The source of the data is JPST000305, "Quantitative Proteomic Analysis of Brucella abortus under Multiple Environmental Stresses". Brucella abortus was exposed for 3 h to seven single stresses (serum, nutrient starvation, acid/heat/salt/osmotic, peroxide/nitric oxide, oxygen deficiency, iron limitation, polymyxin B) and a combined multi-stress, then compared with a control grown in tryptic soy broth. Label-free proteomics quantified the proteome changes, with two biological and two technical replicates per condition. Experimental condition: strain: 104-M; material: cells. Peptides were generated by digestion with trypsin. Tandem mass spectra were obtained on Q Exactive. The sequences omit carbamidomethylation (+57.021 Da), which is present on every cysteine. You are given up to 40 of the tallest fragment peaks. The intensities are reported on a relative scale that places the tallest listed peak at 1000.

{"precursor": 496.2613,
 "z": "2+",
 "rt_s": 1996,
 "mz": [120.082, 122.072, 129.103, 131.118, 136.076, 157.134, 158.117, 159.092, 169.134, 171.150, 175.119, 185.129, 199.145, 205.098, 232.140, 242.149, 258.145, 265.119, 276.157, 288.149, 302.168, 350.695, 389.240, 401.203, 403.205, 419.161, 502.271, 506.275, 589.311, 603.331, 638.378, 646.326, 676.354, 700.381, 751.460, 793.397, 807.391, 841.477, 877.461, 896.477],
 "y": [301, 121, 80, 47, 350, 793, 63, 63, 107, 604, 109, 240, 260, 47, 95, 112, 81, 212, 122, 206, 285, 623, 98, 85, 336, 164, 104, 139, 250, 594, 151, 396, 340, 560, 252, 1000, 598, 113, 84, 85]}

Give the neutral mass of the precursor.
Using (m/z − 1.00728) × 2, the mass is 990.508 Da.

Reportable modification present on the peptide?
Negative.

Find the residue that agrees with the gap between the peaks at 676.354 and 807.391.
Gap 131.037: methionine (M), residue mass 131.040.

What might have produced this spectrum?
AIMSAEIEK, 99%

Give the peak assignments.
276.157 is y2; 389.240 is y3; 589.311 is y5; 676.354 is y6; 807.391 is y7; 185.129 is b2; 403.205 is b4; 129.103 is y1-H2O; 258.145 is y2-H2O; 157.134 is a2; 401.203 is int SAEI; 419.161 is int MSAE

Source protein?
Signal recognition particle receptor FtsY (ftsY, Q57AW4), residues 235 to 243.

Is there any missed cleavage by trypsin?
The peptide contains none.

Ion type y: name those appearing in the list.
y2, y3, y5, y6 and y7.